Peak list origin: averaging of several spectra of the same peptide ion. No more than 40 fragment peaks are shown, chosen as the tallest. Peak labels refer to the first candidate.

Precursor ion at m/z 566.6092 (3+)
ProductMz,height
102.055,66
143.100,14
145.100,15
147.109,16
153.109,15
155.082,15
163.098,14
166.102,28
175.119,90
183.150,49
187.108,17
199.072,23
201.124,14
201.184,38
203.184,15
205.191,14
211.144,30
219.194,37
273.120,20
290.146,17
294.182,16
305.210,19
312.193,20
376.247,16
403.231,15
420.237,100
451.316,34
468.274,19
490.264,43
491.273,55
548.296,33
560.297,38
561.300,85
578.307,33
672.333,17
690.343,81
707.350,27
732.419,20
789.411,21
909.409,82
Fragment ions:
175.119 y1 +R
290.146 y2 +D
403.231 y3 +L
490.264 y4 +S
561.300 y5 +A
690.343 y6 +E
789.411 y7 +V
420.237 b1 +(itraq8)-D
491.273 b2 +A
578.307 b3 +S
707.350 b4 +E
909.409 b6 +SD
273.120 y2-NH3
672.333 y6-H2O
560.297 b3-H2O
201.124 internal SL
102.055 immonium E
305.210 whole tag
Peptide call: (itraq8)-DASESDVEASLDR (0.99)
Modifications: an iTRAQ 8-plex tag on the N-terminus | Formula: C61[13C]7H112N19[15N]O30 | Share of listed intensity explained: 62% | Cleavages seen: 11 of 12 | From protein: Succinate dehydrogenase flavoprotein subunit (sdhA, P0AC41) | Location: 431-443 | Protein's organism: Escherichia coli

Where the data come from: Taxonomy: Escherichia coli. Fragment ions were generated by HCD.